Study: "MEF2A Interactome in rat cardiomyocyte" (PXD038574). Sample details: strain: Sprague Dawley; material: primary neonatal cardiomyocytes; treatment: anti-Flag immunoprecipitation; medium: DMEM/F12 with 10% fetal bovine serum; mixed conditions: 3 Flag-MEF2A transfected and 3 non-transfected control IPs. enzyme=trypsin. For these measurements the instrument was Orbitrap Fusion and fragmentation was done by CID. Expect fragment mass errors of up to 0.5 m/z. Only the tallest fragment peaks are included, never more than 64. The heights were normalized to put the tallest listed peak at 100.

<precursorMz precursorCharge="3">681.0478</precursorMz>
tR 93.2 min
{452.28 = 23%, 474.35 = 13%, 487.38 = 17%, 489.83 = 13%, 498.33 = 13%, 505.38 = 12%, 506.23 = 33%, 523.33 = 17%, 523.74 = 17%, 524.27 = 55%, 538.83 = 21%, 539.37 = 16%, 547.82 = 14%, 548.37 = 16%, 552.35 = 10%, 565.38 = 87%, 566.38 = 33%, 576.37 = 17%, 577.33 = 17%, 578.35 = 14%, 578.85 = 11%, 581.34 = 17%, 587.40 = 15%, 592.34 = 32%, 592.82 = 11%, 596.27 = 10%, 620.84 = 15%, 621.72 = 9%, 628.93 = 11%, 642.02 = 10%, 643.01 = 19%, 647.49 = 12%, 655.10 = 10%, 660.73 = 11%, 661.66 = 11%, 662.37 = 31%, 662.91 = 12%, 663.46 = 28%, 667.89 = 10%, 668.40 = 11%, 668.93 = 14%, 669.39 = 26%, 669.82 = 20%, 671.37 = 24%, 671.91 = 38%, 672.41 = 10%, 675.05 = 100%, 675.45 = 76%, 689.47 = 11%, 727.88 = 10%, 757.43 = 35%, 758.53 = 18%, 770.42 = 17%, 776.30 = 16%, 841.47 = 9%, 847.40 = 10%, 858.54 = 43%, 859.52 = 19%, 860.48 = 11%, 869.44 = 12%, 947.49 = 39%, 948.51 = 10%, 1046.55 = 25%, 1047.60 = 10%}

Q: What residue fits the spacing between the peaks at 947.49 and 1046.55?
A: Delta = 99.06; match: valine (V) (residue mass 99.07).

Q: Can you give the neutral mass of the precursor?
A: That works out to 2040.122 Da: (m/z − 1.00728) × 3.

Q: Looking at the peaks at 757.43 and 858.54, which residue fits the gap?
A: A residue mass of 101.05, that of threonine (T), matches the observed gap of 101.11.

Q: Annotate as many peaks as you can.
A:
587.40,y5
757.43,y7 +GL
858.54,y8 +T
498.33,y9²⁺ +H
689.47,b3 +[iTRAQ8plex]-LRD
947.49,b5 +EE
474.35,b5²⁺
1046.55,b6 +V
524.27,b6²⁺
592.34,b7²⁺ +H
643.01,b8²⁺ +T
727.88,b10²⁺ +GL
662.37,b9-H2O²⁺
547.82,y10²⁺ or b12³⁺
671.37,b9²⁺ or b3-H2O
675.05,parent-H2O³⁺
758.53,y7 13C
859.52,y8 13C
948.51,b5 13C
1047.60,b6 13C

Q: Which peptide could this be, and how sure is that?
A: [iTRAQ8plex]-LRDEEVHTGLGELLR
Match confidence: confident, 99%